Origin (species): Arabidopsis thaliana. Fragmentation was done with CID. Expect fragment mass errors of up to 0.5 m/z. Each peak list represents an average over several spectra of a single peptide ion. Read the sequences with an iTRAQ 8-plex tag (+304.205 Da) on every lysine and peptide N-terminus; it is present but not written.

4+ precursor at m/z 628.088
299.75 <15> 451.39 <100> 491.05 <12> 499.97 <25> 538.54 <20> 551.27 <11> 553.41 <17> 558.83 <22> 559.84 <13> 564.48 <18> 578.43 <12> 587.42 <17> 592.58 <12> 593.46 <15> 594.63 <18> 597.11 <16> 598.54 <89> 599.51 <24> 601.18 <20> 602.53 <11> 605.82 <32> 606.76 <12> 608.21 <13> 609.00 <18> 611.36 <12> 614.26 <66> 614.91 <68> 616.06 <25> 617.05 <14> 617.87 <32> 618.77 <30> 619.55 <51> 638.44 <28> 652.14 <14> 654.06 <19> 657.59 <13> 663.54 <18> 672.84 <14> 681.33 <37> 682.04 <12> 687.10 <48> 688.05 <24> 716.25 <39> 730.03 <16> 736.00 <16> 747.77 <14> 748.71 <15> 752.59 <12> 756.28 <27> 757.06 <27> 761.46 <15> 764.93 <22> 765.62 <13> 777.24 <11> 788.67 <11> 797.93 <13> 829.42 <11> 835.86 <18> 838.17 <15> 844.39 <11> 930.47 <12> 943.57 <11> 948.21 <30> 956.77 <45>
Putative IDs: {"LNLHSEPDGPFTGNGAFK": "90%"}
Molecular formula: C99[13C]14H173N29[15N]2O33 | Calculated monoisotopic mass: 2508.3222 Da | Bond coverage: 3 of 17 | Taxon: Arabidopsis thaliana | Residues whose order the peaks leave open: L1-D8, G9-A16
Peaks accounted for:
451.39,y1
598.54,y2
956.77,b16^2
605.82,b8^2
756.28,y12^2 or b11^2
499.97,b6^2 or y7^2
599.51,y2 isotope